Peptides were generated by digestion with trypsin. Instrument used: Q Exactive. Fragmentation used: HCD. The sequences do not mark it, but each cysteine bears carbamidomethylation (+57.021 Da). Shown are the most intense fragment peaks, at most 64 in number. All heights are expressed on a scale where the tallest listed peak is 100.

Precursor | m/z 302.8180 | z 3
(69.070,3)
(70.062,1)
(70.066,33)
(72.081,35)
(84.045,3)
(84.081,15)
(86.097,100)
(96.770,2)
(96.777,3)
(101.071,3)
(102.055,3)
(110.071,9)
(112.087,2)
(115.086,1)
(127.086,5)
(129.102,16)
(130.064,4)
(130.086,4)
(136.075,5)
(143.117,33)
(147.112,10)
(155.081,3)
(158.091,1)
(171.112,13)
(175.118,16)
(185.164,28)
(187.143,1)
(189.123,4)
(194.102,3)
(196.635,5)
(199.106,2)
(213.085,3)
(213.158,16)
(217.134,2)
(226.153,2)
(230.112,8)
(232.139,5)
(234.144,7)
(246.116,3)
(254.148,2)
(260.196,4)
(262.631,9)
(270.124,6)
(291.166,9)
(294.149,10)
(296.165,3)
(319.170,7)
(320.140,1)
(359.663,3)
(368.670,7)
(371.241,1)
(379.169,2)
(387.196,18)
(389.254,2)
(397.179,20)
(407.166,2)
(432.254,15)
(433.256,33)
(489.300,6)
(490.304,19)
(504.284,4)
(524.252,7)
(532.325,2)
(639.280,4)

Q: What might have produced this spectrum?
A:
* LGPDHPDR | very high, 99%

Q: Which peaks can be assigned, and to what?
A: 86.097 = Imm-L/I, 143.117 = a(2), 70.066 = Imm-P, 397.179 = y(7)++, 387.196 = y(3), 175.118 = y(1), 171.112 = b(2), 262.631 = y(4)++, 110.071 = Imm-H, 524.252 = y(4), 368.670 = y(6)++, 127.086 = int. GP-CO, 639.280 = y(5), 359.663 = y(6)-H2O++, 194.102 = y(3)++, 246.116 = y(6)+++, 213.085 = int. PD, 155.081 = int. GP, 112.087 = Imm-R-NH3, 407.166 = int. GPDH, 320.140 = y(5)++, 158.091 = y(1)-NH3